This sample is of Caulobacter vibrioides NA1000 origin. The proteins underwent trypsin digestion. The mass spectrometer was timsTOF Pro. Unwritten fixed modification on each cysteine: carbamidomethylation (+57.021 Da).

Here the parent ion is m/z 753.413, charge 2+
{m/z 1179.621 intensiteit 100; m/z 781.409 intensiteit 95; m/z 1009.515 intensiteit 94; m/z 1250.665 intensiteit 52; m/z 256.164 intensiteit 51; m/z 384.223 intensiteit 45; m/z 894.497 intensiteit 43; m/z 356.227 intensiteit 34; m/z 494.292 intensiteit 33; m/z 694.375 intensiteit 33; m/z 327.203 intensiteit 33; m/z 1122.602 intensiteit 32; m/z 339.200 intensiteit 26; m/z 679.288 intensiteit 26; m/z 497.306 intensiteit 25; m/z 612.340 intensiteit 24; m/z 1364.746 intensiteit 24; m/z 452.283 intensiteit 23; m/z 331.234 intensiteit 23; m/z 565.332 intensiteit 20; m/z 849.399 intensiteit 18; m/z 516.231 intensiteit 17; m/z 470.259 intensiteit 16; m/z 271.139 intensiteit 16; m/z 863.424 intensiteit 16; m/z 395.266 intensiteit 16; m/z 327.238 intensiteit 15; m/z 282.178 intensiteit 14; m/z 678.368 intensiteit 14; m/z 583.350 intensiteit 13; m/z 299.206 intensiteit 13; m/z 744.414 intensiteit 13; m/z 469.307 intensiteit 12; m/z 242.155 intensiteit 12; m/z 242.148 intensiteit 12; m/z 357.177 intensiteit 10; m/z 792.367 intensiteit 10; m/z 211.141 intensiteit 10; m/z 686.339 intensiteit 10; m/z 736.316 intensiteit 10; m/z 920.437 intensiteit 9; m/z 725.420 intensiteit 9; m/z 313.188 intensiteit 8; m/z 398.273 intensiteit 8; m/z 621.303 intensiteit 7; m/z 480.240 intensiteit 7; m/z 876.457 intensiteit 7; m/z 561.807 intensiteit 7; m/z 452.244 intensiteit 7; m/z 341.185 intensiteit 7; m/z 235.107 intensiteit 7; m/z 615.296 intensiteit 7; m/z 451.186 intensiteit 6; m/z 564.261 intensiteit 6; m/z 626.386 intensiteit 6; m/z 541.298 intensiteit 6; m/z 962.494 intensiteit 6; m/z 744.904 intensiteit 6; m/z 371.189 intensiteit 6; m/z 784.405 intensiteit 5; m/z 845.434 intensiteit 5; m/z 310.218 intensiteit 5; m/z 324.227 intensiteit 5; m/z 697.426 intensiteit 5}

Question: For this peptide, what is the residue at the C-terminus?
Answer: K, that is, lysine.

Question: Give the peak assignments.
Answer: y3 +LAK = 331.234 | y4 +Y = 494.292 | y5 +A = 565.332 | y6 +E = 694.375 | y7 +S = 781.409 | y8 +L = 894.497 | y9 +D = 1009.515 | y10 +L = 1122.602 | y10 2+ = 561.807 | y11 +G = 1179.621 | y12 +A = 1250.665 | b3 +AAL = 256.164 | b4 +A = 327.203 | b5 +G = 384.223 | b6 +L = 497.306 | b7 +D = 612.340 | b8 +L = 725.420 | a4 = 299.206 | a5 = 356.227 | a8 = 697.426 | parent-H2O 2+ = 744.414 | parent-NH3 2+ = 744.904 | internal AY = 235.107 | internal LAG = 242.148 | internal ALAG = 313.188 | internal AGLD = 357.177

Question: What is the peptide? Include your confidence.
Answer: AALAGLDLSEAYLAK, near certain

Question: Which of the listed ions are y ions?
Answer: y3, y4, y5, y6, y7, y8, y9, y10, y11 and y12.

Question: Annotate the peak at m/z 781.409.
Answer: m/z 781.409 represents y7, namely the last 7 residues (SEAYLAK), charge 1+.